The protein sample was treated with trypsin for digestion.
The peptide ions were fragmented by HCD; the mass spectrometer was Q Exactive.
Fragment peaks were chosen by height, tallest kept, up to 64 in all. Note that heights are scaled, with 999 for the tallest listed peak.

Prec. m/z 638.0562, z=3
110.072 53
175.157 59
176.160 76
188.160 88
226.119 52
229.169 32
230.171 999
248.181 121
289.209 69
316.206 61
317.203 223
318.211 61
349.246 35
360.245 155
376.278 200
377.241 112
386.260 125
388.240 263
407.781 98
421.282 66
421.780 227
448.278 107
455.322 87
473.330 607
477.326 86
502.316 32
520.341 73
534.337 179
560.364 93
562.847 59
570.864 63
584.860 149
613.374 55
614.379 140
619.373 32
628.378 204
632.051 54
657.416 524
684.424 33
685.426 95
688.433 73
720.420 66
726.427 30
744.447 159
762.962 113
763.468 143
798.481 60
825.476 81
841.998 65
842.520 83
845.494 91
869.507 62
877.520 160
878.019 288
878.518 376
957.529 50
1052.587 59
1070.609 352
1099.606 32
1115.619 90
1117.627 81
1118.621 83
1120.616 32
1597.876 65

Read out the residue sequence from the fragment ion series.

Precursor at m/z 638.0562 and 3+, hence neutral mass 1911.147 Da.

Here is the y series, read from the C-terminus and starting from water plus a proton (19.018):
y1 376.278: +357.260 = K(+229.16)
y2 473.330: +97.052 = P
y3 560.364: +87.034 = S
y4 657.416: +97.052 = P
y5 744.447: +87.031 = S
y6 845.494: +101.047 = T
y8 1070.609: +225.115 = possibly P + Q
Subtracting the last y ion from MH+: 841.55 = a gap that this step does not resolve

The b series is read from the N-terminus and starts from a proton (1.007):
b1 317.203: +316.196 = S with the terminal +229.16
b2 388.240: +71.037 = A

Between the cleavages of b 388.240 and y 1070.609, by the precursor mass: 454.31 = possibly K(+229.16) + P

Together the steps give [+229.1629]-SA<454.31><225.115>TSPSPK[+229.1629], with each open stretch written as its mass.

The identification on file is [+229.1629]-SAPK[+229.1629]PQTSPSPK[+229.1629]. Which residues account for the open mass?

PK[+229.1629] weighs 454.311, for the gap of 454.31.
PQ weighs 225.111, for the gap of 225.115.
Its calculated mass is 1911.140 Da, and the precursor gives 1911.147.

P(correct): 99%
Annotated peaks: 226.119 internal PQ | 230.171 cleaved tag | 289.209 a1 | 317.203 b1 | 360.245 a2 | 376.278 y1 | 388.240 b2 | 421.780 b4++ | 455.322 y2-H2O | 473.330 y2 | 534.337 b6++ | 560.364 y3 | 584.860 b7++ | 619.373 b8-H2O++ | 628.378 b8++ | 632.051 precursor-H2O+++ | 657.416 y4 | 684.424 internal K[+229.1629]PQT | 720.420 b10++ | 744.447 y5 | 762.962 y10++ | 763.468 y10++ isotope | 798.481 y11++ | 845.494 y6 | 1052.587 y8-H2O | 1070.609 y8